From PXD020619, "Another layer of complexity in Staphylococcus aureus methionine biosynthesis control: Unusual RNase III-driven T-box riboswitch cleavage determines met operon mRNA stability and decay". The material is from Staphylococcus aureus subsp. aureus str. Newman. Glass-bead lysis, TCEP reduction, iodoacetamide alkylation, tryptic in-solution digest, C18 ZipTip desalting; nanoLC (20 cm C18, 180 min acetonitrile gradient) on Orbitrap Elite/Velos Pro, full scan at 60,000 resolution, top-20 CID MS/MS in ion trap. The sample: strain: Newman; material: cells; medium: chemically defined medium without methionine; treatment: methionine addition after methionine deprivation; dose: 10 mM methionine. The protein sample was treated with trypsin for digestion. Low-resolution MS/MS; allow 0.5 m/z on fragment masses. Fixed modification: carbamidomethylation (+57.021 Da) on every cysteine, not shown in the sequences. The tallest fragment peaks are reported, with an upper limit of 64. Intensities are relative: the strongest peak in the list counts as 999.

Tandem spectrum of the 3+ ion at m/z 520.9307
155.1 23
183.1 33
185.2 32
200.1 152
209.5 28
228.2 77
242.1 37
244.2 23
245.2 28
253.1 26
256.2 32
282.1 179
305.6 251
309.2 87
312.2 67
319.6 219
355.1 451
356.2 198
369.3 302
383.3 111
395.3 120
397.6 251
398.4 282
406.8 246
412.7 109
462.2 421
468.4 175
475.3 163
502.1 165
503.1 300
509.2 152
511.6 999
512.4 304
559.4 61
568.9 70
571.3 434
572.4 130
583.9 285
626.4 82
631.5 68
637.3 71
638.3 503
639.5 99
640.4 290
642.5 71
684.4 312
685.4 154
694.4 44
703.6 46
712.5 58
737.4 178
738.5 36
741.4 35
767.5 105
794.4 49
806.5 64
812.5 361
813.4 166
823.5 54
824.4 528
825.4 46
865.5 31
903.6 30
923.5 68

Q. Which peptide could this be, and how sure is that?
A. R[Label:13C(6)15N(4)]GHGGYVGEDQIPR[Label:13C(6)15N(4)]
Conf.: 99%

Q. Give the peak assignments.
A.
824.4: y7
638.3: y5 or b6
462.2: b9 2+ or y8 2+
369.3: b7 2+
640.4: b12 2+
583.9: b11 2+
397.6: b8 2+
282.1: y2
737.4: b7
475.3: b5
395.3: y3
412.7: y7 2+
767.5: y6
806.5: y7-H2O
794.4: b8
825.4: y7 M+1
738.5: b7 M+1
185.2: y1

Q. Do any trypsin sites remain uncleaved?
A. None present.